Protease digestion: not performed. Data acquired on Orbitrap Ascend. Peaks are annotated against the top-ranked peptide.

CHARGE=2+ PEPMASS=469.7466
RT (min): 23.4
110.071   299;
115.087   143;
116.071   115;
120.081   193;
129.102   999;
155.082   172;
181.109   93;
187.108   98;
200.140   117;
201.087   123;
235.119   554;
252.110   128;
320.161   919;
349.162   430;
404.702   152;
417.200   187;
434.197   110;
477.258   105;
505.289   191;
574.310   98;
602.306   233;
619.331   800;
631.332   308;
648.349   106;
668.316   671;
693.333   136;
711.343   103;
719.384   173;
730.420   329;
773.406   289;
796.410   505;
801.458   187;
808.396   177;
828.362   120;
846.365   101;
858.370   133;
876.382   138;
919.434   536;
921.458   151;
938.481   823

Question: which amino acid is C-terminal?
F = phenylalanine.

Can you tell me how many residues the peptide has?
The peptide has 9 residues.

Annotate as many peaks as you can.
320.161: y3, 938.481: precursor, 619.331: b6, 668.316: y6, 796.410: y7, 349.162: int PHN, 110.071: immonium H, 773.406: b8, 602.306: b6-NH3, 120.081: immonium F, 505.289: b5, 115.087: a2, 477.258: int KPHN

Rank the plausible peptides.
AAKPHNPGF (prob. 99%)